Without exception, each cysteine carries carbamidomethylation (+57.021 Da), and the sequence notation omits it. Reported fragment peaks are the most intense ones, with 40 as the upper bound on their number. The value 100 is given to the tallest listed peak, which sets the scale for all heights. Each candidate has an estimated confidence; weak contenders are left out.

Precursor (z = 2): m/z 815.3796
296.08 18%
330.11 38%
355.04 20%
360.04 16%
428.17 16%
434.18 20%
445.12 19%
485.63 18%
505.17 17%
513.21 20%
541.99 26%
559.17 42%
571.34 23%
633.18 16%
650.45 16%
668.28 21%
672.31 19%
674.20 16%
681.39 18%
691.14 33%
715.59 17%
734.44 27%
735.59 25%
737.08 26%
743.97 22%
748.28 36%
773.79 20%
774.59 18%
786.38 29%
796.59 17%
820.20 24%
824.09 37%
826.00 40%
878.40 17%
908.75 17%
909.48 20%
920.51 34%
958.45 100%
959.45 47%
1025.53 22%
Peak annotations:
434.18 y4
505.17 y5
633.18 y6
748.28 y7
958.45 y9
330.11 b3
559.17 b5
672.31 b6
959.45 y9 iso1
Peptide: [Gln->pyro-Glu]-QAM[Oxidation]NDLPIDQATASR, 0.99
Chemical formula: C66H108N20O26S
Monoisotopic mass: 1628.7464 Da
Share of listed intensity explained: 33%
Bond coverage: 7 of 14
From protein: heme oxygenase (biliverdin-producing) (Tery_0335, Q119L5)
Position in protein: 174-188
Taxon: Trichodesmium erythraeum
Observed mass: 1628.745 Da
Order taken from the database: Q1-M3, N4-D5, P7-I8, T12-R15

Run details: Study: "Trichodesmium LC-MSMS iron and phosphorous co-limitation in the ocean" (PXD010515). Species: Trichodesmium erythraeum IMS101. Protease for the digest: trypsin. The instrument in this experiment was Orbitrap Fusion. The fragment scans are low resolution (about ±0.5 m/z).